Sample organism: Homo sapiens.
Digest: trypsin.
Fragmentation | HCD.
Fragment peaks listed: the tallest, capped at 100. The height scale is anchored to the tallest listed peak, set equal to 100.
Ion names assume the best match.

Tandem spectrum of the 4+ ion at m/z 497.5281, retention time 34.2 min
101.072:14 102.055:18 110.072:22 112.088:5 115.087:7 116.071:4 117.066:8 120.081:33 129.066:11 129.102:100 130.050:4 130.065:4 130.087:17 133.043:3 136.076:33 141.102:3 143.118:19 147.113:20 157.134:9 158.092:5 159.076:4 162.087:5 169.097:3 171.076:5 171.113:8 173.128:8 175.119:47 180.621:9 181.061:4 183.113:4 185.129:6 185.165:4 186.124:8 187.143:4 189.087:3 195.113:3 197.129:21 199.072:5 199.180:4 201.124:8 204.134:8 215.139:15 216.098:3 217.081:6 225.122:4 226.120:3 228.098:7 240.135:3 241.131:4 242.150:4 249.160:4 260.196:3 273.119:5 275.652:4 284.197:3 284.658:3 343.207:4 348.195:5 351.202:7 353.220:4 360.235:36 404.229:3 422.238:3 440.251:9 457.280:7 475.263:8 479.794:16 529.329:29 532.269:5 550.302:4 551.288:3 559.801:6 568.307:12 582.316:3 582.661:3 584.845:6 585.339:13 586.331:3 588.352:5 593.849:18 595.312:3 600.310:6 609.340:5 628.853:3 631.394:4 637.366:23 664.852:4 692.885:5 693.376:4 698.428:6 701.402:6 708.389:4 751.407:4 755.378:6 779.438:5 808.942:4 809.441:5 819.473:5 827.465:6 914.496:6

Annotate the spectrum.
101.072: imm(Q)
102.055: a1
112.088: imm(R-NH3)
158.092: y1-NH3
175.119: y1
180.621: y3^2
215.139: a2
225.122: b2-H2O
284.658: b5-H2O^2
343.207: y3-NH3
353.220: y9^3
360.235: y3
440.251: b4-H2O
457.280: internal-IKSQ
475.263: y4
479.794: y8^2
529.329: y9^2
568.307: b5-H2O
584.845: y10-H2O^2
585.339: y10-NH3^2
588.352: y5
593.849: y10^2
628.853: y11-NH3^2
637.366: y11^2
692.885: y12-NH3^2
701.402: y12^2
808.942: y14^2
809.441: y14^2 M+1

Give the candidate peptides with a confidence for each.
EIKSQQSEVTRILDGKR 99%

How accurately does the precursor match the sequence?
Referenced to the computed m/z of 497.5287, the error is -1.3 ppm.

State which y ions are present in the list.
y1, y3, y4, y5, y8, y9, y10, y11, y12 and y14.

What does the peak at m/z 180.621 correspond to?
m/z 180.621 is due to y3^2, that is, the last 3 residues (GKR), charge 2+.